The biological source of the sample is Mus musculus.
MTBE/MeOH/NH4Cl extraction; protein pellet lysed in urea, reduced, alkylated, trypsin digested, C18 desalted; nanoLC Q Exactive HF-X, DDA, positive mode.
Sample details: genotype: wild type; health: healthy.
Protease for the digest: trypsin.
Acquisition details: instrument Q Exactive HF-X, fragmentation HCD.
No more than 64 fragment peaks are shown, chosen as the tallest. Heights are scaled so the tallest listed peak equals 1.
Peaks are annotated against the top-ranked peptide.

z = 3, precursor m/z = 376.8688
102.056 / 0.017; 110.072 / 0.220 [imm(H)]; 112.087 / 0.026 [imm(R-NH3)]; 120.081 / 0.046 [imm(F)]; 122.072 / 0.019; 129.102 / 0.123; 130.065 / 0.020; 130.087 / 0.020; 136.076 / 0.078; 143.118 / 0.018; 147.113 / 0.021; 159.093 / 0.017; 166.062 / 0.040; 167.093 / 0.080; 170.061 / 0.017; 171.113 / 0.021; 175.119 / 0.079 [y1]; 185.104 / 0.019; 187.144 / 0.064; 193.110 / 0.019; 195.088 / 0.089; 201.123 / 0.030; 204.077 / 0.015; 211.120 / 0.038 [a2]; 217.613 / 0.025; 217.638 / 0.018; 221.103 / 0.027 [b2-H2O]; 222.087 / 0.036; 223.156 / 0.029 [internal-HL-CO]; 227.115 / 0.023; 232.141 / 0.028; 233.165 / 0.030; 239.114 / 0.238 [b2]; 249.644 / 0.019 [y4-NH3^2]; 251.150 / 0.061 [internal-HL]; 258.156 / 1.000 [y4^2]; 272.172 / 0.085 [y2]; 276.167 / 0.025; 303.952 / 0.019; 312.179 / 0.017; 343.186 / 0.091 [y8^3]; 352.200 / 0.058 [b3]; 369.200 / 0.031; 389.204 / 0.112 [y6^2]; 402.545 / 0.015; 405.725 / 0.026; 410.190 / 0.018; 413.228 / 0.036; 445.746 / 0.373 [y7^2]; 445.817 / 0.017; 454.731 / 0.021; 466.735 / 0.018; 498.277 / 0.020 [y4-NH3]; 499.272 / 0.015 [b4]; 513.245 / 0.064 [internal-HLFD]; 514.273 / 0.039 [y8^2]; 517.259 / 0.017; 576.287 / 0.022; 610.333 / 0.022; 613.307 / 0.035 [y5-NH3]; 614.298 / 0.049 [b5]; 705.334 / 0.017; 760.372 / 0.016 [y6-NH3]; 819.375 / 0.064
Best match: THLFDSRPR
Confidence: very strong, 99%
PTMs: none; Error: +0.9 ppm; Share of listed intensity explained: 68%; Backbone bonds with an ion: 7 of 8; From protein: Peroxidasin homolog (Pxdn, Q3UQ28); Location: 641-649; Organism: Mus musculus; Stretches of unproven order: S6-R7